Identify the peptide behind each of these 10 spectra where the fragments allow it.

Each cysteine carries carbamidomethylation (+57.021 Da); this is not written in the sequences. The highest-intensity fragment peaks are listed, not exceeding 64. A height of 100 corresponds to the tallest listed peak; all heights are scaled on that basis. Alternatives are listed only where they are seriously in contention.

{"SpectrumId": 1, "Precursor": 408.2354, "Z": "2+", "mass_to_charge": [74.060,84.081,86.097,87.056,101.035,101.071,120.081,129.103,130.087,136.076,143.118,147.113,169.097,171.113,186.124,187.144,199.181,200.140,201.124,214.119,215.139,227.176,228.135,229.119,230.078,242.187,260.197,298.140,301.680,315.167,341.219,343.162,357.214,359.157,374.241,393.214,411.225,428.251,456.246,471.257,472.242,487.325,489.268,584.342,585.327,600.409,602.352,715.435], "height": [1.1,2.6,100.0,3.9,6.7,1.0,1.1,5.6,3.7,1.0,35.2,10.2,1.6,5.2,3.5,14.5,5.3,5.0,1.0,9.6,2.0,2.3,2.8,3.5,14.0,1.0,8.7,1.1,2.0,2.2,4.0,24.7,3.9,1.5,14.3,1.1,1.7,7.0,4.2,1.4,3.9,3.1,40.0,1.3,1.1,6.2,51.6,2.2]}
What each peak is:
| m/z | ion |
|---|---|
| 84.08 | immonium K-NH3 |
| 86.10 | immonium L/I |
| 87.06 | immonium N |
| 129.10 | y1-H2O |
| 130.09 | y1-NH3 |
| 147.11 | y1 |
| 199.18 | internal II-CO |
| 200.14 | internal NL-CO |
| 201.12 | internal IN[Deamidated]-CO |
| 227.18 | internal II |
| 228.14 | internal NL |
| 229.12 | internal IN[Deamidated] |
| 230.08 | internal N[Deamidated]N |
| 242.19 | y2-H2O |
| 260.20 | y2 |
| 301.68 | y5++ |
| 343.16 | internal IN[Deamidated]N |
| 357.21 | y3-NH3 |
| 374.24 | y3 |
| 456.25 | internal IIN[Deamidated]N |
| 471.26 | y4-H2O |
| 472.24 | y4-NH3 |
| 489.27 | y4 |
| 585.33 | y5-NH3 |
| 602.35 | y5 |
| 715.44 | y6 |
Proposed peptides: {"[Acetyl]-GIIN[Deamidated]NLK as its M+1 isotope": "fairly high"}
Formula: C36H63N9O12; Theoretical neutral mass: 813.4596 Da; Intensity explained: 74%; Cleavages seen: 6 of 6; Observed mass: 814.456 Da (M+1 peak); Residues the ladder does not order: none

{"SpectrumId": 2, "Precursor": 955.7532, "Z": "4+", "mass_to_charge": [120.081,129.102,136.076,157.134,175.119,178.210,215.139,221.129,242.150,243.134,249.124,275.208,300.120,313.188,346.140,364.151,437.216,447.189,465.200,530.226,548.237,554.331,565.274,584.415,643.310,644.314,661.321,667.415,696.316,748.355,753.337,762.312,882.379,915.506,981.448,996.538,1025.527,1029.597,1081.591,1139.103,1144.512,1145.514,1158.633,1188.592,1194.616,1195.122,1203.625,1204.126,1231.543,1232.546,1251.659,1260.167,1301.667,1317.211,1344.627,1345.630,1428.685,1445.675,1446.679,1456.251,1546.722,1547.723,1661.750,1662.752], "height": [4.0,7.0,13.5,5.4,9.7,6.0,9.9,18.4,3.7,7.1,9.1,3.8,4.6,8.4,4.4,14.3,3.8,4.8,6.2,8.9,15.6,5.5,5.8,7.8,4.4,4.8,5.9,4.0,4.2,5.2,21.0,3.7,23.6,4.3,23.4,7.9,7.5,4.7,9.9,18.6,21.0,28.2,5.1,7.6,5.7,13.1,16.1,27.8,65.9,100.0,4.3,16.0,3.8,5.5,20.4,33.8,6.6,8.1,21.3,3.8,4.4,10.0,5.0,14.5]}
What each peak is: -
Proposed peptides: unidentified
Observed mass: 3818.984 Da

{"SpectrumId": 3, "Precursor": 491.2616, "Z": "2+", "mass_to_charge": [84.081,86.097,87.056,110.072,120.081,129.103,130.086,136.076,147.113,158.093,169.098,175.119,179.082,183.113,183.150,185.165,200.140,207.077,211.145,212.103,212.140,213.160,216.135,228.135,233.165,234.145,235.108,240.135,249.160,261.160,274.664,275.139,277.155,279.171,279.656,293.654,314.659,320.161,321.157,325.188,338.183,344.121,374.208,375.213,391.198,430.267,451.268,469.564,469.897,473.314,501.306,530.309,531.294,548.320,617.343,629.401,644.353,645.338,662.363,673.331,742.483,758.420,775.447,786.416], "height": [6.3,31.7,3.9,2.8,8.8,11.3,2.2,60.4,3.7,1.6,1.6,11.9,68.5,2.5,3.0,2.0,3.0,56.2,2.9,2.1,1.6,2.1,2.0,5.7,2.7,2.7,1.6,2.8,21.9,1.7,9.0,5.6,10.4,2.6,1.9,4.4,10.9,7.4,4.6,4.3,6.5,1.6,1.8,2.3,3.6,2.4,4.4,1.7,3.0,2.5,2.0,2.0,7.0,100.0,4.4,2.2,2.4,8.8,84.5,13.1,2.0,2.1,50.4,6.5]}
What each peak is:
| m/z | ion |
|---|---|
| 86.10 | immonium L/I |
| 87.06 | immonium N |
| 136.08 | immonium Y |
| 158.09 | y1-NH3 |
| 175.12 | y1 |
| 183.15 | internal PI-CO |
| 200.14 | internal LN-CO |
| 211.15 | internal PI |
| 212.10 | internal NP |
| 228.14 | internal LN |
| 249.16 | internal IY-CO |
| 274.66 | y4++ |
| 277.16 | internal IY |
| 321.16 | y2-NH3 |
| 325.19 | internal LNP |
| 338.18 | y2 |
| 374.21 | internal PIY |
| 451.27 | y3 |
| 530.31 | y4-H2O |
| 531.29 | y4-NH3 |
| 548.32 | y4 |
| 645.34 | y5-NH3 |
| 662.36 | y5 |
| 758.42 | y6-NH3 |
| 775.45 | y6 |
Proposed peptides: {"[Acetyl]-YLNPIYR as its M+1 isotope": "fairly high"}
Formula: C47H69N11O12; Theoretical neutral mass: 979.5127 Da; Intensity explained: 63%; Cleavages seen: 6 of 6; Observed mass: 980.509 Da (M+1 peak); Residues the ladder does not order: none

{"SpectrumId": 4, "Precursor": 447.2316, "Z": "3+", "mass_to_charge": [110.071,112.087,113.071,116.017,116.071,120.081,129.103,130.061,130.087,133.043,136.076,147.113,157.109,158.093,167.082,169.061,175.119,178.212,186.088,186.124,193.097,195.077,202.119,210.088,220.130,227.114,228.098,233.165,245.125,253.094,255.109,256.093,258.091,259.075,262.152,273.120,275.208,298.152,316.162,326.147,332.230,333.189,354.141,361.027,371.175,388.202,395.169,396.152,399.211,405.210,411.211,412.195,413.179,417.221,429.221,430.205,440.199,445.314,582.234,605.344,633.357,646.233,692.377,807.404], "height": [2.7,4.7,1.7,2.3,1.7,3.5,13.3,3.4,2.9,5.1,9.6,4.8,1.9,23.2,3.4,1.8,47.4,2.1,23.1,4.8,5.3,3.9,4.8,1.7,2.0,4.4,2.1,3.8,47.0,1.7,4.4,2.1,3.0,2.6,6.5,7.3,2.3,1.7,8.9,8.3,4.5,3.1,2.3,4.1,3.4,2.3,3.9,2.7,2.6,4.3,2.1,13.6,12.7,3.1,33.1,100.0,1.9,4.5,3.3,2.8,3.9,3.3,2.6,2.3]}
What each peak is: -
Proposed peptides: unidentified
Observed mass: 1338.673 Da

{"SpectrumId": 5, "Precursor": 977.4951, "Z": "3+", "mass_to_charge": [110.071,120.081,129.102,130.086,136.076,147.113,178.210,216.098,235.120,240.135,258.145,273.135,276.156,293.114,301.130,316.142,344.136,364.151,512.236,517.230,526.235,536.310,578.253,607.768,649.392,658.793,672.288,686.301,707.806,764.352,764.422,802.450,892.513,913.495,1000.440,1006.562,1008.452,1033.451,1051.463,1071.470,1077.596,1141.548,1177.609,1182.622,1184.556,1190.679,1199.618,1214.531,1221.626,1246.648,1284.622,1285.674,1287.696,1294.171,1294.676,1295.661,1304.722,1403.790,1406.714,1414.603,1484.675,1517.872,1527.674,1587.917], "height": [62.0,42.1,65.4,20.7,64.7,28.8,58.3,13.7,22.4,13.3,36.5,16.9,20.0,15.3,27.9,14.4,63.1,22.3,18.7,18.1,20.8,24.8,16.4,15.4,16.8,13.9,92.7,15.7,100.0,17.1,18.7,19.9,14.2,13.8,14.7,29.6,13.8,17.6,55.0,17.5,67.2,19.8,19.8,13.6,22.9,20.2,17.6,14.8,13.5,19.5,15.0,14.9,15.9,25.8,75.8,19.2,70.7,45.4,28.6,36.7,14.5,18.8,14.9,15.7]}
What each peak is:
| m/z | ion |
|---|---|
| 110.07 | immonium H |
| 120.08 | immonium F |
| 129.10 | y1-H2O |
| 130.09 | y1-NH3 |
| 136.08 | immonium Y |
| 147.11 | y1 |
| 258.15 | y2-H2O |
| 276.16 | y2 |
| 364.15 | internal YEA |
| 536.31 | y4 |
| 649.39 | y5 |
| 764.42 | y6 |
| 892.51 | y7 |
| 1006.56 | y8 |
| 1077.60 | y9 |
| 1190.68 | y10 |
| 1285.67 | y23-NH3++ |
| 1287.70 | y11-NH3 |
| 1294.17 | y23++ |
| 1294.68 | y23++ iso1 |
| 1304.72 | y11 |
| 1403.79 | y12 |
| 1587.92 | y14 |
Proposed peptides: {"[Acetyl]-YHPHGDTSIYEALVNIANKDLFIEK as its M+1 isotope": "high"}
Formula: C134H201N33O41; Theoretical neutral mass: 2928.4658 Da; Intensity explained: 45%; Cleavages seen: 13 of 24; Observed mass: 2929.463 Da (M+1 peak); Residues the ladder does not order: Y1-H2, P3-E11, A12-L13, F22-I23

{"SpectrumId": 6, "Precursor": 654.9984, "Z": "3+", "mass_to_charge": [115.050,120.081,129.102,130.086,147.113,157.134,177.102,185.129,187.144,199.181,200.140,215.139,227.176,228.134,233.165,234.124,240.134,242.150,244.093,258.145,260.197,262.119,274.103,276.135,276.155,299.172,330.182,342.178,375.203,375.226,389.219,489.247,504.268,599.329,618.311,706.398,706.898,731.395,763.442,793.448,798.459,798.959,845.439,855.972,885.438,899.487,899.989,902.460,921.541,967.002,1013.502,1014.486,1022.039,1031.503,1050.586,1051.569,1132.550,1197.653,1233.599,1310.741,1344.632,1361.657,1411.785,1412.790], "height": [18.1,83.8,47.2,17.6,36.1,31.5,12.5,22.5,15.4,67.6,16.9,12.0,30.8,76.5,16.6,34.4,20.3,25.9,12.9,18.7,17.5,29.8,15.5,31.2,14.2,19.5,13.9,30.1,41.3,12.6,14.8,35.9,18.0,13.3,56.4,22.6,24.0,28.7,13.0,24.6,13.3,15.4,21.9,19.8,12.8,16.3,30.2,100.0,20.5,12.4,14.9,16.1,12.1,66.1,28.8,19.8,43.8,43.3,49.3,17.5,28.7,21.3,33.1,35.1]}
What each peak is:
| m/z | ion |
|---|---|
| 120.08 | immonium F |
| 129.10 | y1-H2O |
| 130.09 | y1-NH3 |
| 147.11 | y1 |
| 200.14 | internal NL-CO |
| 228.13 | internal NL |
| 242.15 | internal IQ |
| 244.09 | internal NE |
| 258.15 | y2-H2O |
| 276.16 | y2 |
| 342.18 | internal NLN |
| 375.23 | y3 |
| 389.22 | internal FIQ |
| 504.27 | y4 |
| 618.31 | y5 |
| 731.40 | y6 |
| 845.44 | y7 |
| 885.44 | y8-NH3 |
| 902.46 | y8 |
| 1014.49 | y9-NH3 |
| 1031.50 | y9 |
| 1132.55 | y10 |
| 1233.60 | y11 |
| 1344.63 | y12-NH3 |
| 1361.66 | y12 |
Proposed peptides: {"[Acetyl]-AIN[Deamidated]FIQTTEGNLNEVEK": "fairly high"}
Formula: C85H135N21O32; Theoretical neutral mass: 1961.9582 Da; Intensity explained: 49%; Cleavages seen: 12 of 16; Observed mass: 1961.973 Da; Residues the ladder does not order: A1-I5

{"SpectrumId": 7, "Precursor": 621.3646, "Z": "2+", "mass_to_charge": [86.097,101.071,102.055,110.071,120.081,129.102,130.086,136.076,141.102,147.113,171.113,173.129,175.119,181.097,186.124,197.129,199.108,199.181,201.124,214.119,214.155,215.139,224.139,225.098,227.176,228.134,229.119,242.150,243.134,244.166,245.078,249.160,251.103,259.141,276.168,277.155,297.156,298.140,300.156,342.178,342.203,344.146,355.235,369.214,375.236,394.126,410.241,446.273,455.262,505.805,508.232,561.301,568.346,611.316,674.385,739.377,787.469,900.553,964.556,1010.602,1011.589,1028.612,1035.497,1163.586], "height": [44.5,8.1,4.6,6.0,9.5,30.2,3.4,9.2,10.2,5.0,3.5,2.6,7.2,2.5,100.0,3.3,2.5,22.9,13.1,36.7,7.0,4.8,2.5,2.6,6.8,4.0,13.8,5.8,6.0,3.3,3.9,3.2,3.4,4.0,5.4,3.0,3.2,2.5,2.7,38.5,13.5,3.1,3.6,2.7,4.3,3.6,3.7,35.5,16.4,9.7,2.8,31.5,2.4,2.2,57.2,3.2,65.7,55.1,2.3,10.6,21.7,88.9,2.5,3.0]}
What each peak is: -
Proposed peptides: unidentified
Observed mass: 1240.715 Da

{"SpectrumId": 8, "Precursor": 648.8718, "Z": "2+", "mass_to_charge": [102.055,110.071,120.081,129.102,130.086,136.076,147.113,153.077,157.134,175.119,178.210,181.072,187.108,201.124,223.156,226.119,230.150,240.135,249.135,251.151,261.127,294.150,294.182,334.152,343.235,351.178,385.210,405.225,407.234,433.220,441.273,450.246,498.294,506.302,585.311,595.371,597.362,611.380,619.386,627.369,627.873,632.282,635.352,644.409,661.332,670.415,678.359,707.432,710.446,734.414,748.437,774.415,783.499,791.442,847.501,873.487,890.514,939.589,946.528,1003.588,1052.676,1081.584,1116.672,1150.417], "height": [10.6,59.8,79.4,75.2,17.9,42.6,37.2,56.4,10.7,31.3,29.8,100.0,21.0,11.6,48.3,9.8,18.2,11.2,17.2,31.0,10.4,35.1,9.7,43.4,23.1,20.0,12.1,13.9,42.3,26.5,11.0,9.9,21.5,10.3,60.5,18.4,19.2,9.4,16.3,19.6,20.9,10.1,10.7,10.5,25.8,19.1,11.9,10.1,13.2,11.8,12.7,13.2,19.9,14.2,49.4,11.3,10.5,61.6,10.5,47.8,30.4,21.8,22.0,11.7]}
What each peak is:
| m/z | ion |
|---|---|
| 110.07 | immonium H |
| 129.10 | y1-H2O |
| 130.09 | y1-NH3 |
| 147.11 | y1 |
| 230.15 | y2-CH4SO |
| 294.15 | y2 |
| 343.24 | y3-CH4SO |
| 385.21 | internal GVID |
| 407.23 | y3 |
| 441.27 | internal VIDL |
| 506.30 | y4 |
| 619.39 | y5 |
| 670.42 | y6-CH4SO |
| 734.41 | y6 |
| 783.50 | y7-CH4SO |
| 847.50 | y7 |
| 939.59 | y9-CH4SO |
| 1003.59 | y9 |
| 1052.68 | y10-CH4SO |
| 1116.67 | y10 |
Proposed peptides: {"[Acetyl]-HIGVIDLVLM[Oxidation]K as its M+1 isotope": "fairly high"}
Formula: C59H102N14O16S; Theoretical neutral mass: 1294.7319 Da; Intensity explained: 38%; Cleavages seen: 9 of 10; Observed mass: 1295.729 Da (M+1 peak); Residues the ladder does not order: G3-V4

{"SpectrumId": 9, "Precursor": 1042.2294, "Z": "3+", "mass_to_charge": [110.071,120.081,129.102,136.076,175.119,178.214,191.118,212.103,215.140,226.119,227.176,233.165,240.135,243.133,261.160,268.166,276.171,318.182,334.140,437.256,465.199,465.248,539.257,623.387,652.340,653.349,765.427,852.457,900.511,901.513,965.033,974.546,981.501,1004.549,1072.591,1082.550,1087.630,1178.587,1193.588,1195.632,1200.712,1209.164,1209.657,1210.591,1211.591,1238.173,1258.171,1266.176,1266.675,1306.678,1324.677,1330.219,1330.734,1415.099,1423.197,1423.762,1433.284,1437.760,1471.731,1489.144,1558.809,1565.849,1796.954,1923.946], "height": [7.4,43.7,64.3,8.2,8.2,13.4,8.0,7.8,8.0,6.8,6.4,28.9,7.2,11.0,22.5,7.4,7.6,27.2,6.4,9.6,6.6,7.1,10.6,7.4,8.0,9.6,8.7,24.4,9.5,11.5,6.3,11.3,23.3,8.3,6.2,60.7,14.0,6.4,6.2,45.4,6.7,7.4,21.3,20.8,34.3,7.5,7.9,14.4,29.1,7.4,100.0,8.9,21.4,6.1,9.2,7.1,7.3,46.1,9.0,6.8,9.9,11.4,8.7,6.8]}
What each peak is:
| m/z | ion |
|---|---|
| 120.08 | immonium F |
| 136.08 | immonium Y |
| 175.12 | y1 |
| 212.10 | internal GGP |
| 215.14 | internal LT |
| 227.18 | internal LL |
| 233.17 | a2 |
| 243.13 | internal LE |
| 261.16 | b2 |
| 268.17 | internal GPL |
| 276.17 | internal FK |
| 318.18 | b3 |
| 437.26 | a4 |
| 465.25 | b4 |
| 539.26 | y4 |
| 652.34 | y5 |
| 653.35 | y5 iso1 |
| 765.43 | y6 |
| 852.46 | y7 |
| 900.51 | b17++ |
| 965.03 | b18++ |
| 974.55 | b10 |
| 981.50 | y8 |
| 1082.55 | y9 |
| 1087.63 | b11 |
| 1195.63 | y10 |
| 1200.71 | b12 |
| 1266.18 | y23++ |
| 1266.68 | y23++ iso1 |
| 1324.68 | y11 |
| 1330.22 | y24++ |
| 1330.73 | y24++ iso1 |
| 1423.76 | y26-NH3++ |
| 1437.76 | y12 |
| 1565.85 | y13 |
Proposed peptides: {"LFGFKGGPLGLLENDKIELTESLINSYR as its M+1 isotope": "fairly high"}
Formula: C143H227N35O43; Theoretical neutral mass: 3122.6652 Da; Intensity explained: 67%; Cleavages seen: 18 of 27; Observed mass: 3123.666 Da (M+1 peak); Residues the ladder does not order: L1-F2, G6-G10, E13-D15, N25-Y27

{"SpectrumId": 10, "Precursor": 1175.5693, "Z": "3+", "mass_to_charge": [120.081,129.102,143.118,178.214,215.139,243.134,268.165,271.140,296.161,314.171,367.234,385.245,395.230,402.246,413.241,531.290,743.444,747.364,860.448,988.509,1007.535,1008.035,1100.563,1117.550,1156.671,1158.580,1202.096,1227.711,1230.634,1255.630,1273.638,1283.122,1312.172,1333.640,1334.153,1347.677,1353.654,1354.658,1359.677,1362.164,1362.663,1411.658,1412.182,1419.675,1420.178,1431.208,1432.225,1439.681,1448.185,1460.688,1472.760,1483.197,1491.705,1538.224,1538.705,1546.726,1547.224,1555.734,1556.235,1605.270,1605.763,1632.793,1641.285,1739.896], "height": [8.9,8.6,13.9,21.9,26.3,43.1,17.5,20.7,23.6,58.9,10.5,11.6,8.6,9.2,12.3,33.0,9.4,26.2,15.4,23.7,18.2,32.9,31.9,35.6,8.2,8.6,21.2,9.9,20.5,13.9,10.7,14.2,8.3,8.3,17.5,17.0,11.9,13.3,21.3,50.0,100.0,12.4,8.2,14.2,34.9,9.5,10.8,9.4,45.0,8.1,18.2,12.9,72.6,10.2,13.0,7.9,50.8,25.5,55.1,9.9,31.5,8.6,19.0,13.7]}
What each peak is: -
Proposed peptides: no confident match
Observed mass: 3523.686 Da

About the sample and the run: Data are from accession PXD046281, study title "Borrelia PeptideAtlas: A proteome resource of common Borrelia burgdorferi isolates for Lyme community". Organism(s): Borreliella burgdorferi.